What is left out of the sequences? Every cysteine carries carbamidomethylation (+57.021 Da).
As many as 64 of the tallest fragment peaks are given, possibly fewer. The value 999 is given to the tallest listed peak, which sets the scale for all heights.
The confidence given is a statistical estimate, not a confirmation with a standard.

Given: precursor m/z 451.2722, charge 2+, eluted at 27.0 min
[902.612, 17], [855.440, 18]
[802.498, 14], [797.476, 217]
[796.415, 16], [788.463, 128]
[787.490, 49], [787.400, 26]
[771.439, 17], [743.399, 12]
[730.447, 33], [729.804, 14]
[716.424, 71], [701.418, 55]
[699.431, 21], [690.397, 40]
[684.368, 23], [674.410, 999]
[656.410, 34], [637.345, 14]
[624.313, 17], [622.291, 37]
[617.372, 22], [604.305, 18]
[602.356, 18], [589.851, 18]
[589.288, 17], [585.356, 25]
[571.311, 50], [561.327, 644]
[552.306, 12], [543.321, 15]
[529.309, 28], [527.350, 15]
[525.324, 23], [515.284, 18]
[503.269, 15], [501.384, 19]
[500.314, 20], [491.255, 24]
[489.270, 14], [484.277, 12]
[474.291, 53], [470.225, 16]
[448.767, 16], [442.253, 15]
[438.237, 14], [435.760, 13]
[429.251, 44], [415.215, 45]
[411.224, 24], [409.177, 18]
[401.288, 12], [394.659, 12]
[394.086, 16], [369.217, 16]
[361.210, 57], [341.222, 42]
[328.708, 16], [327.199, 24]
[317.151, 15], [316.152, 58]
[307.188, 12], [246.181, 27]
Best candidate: NLISLDVK - 99%
Molecular formula: C40H72N10O13; Precursor mass error: +2.0 ppm; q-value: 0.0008; Precursor neutral mass: 900.530 Da
Interpreted peaks: {"246.18": "y2+", "316.15": "int(SLD)", "328.71": "y6-H2O++", "341.22": "b3+", "361.21": "y3+", "411.22": "b4-NH3+", "474.29": "y4+", "543.32": "y5-H2O+", "561.33": "y5+", "656.41": "y6-H2O+", "674.41": "y6+", "787.49": "y7+"}

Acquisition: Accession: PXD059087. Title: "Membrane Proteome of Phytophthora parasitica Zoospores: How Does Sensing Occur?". The specimen is from Phytophthora nicotianae. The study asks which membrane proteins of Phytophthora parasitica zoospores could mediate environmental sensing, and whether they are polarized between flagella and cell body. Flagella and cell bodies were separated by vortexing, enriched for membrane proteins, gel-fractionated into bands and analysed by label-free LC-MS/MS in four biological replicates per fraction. Proteins were subjected to digestion with trypsin. Instrument for these spectra: timsTOF Pro.